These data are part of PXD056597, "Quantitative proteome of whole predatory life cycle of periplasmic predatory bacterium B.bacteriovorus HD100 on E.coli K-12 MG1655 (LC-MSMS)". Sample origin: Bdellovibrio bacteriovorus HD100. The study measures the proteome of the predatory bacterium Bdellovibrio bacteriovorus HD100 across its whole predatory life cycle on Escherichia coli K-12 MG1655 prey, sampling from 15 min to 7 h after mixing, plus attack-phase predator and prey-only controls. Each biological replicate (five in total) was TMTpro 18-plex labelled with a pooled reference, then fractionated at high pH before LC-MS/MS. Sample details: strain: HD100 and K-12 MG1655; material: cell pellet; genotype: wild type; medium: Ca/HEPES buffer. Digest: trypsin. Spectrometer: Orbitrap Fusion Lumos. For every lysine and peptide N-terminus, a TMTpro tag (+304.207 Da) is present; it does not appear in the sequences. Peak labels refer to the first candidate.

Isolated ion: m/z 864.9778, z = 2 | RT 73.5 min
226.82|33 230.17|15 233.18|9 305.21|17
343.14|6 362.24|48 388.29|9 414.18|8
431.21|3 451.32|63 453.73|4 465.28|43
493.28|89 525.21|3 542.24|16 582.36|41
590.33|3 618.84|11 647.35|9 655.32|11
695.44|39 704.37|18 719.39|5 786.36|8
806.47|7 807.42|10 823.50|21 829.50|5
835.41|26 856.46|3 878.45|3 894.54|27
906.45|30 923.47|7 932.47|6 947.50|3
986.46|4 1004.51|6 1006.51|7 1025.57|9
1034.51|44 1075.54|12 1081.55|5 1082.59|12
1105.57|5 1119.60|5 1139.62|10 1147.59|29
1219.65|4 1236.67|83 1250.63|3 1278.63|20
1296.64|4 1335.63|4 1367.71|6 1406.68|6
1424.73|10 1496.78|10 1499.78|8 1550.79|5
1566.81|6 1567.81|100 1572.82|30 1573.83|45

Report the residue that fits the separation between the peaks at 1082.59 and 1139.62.
The residue mass of glycine (G) is 57.02, which matches the gap of 57.03.

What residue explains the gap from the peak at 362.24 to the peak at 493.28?
The difference is 131.04, which corresponds to methionine (M), residue mass 131.04.

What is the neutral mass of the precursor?
Computed: 1727.941 Da. Method: (m/z − 1.00728) × 2.

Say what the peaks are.
y(1) +K (451.32), y(2) +M (582.36), y(3) +L (695.44), y(4) +Q (823.50), y(5) +A (894.54), y(6) +M (1025.57), y(7) +G (1082.59), y(8) +G (1139.62), y(9) +P (1236.67), y(9) 2+ (618.84), y(10) +M (1367.71), b(1) +G (362.24), b(2) +M (493.28), b(3) +P (590.33), b(4) +G (647.35), b(5) +G (704.37), b(6) +M (835.41), b(7) +A (906.45), b(8) +Q (1034.51), b(9) +L (1147.59), b(10) +M (1278.63), y(4)-NH3 (806.47), y(9)-NH3 (1219.65), a(2) (465.28), a(6) (807.42), a(7) (878.45), a(8) (1006.51), a(9) (1119.60), a(10) (1250.63), parent-NH3 2+ (856.46), int MPGG (343.14), int PGGMA (414.18), int PGGMAQ (542.24), whole tag (305.21)

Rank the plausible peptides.
GMPGGMAQLMK 0.99

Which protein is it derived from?
Nucleoid-associated protein Bd3732 (Bd3732, Q6MH31), residues 3 to 13.

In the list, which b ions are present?
b1, b2, b3, b4, b5, b6, b7, b8, b9 and b10.